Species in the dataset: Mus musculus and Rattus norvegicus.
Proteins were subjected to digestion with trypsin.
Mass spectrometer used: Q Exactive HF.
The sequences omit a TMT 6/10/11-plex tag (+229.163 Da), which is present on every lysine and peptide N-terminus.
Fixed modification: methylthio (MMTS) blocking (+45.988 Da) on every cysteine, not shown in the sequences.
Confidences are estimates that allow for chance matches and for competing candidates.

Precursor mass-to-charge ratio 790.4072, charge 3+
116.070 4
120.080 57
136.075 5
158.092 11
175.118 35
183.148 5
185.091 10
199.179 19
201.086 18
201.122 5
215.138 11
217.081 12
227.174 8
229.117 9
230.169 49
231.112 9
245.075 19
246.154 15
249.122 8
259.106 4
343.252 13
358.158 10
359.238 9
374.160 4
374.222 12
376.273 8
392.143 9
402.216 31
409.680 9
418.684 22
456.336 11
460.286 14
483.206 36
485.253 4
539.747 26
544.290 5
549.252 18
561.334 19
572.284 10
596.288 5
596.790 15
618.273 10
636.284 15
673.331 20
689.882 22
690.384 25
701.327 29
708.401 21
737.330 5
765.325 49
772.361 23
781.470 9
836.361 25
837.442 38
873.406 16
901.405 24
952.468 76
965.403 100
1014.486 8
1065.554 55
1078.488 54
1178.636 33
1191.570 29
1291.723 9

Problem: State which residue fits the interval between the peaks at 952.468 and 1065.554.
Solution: Observed difference: 113.086. Matching residue: leucine or isoleucine (L/I). Residue mass: 113.084.

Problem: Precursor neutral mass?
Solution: Take the m/z, subtract 1.00728, multiply what remains by 3, and you get 2368.200 Da.

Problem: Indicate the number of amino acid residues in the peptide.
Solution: Peptide length = 19 residues.

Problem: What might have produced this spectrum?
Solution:
- GDM[Oxidation]SEAELLILDEFTTLAR (prob. 99%)

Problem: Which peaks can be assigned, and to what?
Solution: 965.40 = b7, 952.47 = y8, 120.08 = imm F, 1065.55 = y9, 1078.49 = b8, 765.33 = b5, 230.17 = cleaved tag, 837.44 = y7, 175.12 = y1, 1178.64 = y10, 402.22 = b2, 701.33 = b5-64, 1191.57 = b9, 690.38 = y6-18, 836.36 = b6, 901.41 = b7-64, 772.36 = b6-64, 708.40 = y6, 199.18 = internal LL-28, 245.08 = internal DE, 561.33 = y5, 201.09 = internal EA, 549.25 = b3, 636.28 = b4, 246.15 = y2, 460.29 = y4, 217.08 = internal SE, 374.22 = a2, 158.09 = y1-17, 215.14 = internal TL, 358.16 = internal LDE, 572.28 = b4-64, 618.27 = b4-18, 1291.72 = y11, 392.14 = internal DEF, 359.24 = y3, 231.11 = internal FT-18, 229.12 = internal LD, 227.17 = internal LL, 249.12 = internal FT, 1014.49 = b8-64, 201.12 = internal LD-28, 737.33 = a5, 485.25 = b3-64

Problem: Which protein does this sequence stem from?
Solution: Ryanodine receptor 2 (Ryr2, E9Q401, Mus musculus), residues 3345 to 3363; the same sequence is also encoded elsewhere (other genes: 1).

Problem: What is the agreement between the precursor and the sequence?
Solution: theoretical_mz=790.4084; error=-1.6 ppm.

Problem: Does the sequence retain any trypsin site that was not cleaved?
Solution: Missed sites: 0.